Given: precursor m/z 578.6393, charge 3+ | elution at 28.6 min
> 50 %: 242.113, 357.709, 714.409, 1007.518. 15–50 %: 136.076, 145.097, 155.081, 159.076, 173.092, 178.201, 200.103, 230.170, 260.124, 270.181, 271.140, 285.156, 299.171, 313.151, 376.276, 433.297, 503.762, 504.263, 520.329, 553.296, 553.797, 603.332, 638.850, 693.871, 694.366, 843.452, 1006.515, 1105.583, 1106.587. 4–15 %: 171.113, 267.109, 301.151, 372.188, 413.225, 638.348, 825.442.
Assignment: SATAQAVVYEHGSGK(tmt)
Estimated confidence: high
Mods: a TMT 6/10/11-plex tag on K15; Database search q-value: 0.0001; From protein: Small ribosomal subunit protein uS9m (Mrps9, Q9D7N3); Measured neutral mass: 1732.896 Da; Stretches of unproven order: S1-A2, A4-Q5, A6-V7, H11-G12
Explained peaks: 136.08 immonium Y; 145.10 int. AT-CO; 155.08 int. AT-H2O; 159.08 b2+; 171.11 int. AV; 173.09 int. AT; 200.10 int. AQ; 230.17 whole tag; 242.11 b3-H2O+; 260.12 b3+; 267.11 int. EH; 270.18 int. AVV; 271.14 int. AQA; 299.17 int. QAV; 301.15 int. TAQ; 313.15 b4-H2O+; 357.71 y5++; 372.19 int. ATAQ; 376.28 y1+; 413.23 y6-H2O++; 433.30 y2+; 503.76 y7++; 504.26 y7++ isotope; 520.33 y3+; 553.30 y8++; 638.35 y10++; 693.87 y11-NH3++; 714.41 y5+; 825.44 y6-H2O+; 843.45 y6+; 1006.52 y7+; 1105.58 y8+

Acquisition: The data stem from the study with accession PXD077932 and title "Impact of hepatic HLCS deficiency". Biological source: Mus musculus. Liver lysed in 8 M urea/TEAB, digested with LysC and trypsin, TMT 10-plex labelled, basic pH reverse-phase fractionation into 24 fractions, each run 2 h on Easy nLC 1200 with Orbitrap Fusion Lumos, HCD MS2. The digest was prepared with trypsin. Mass spectrometer Orbitrap Fusion Lumos, fragmentation HCD.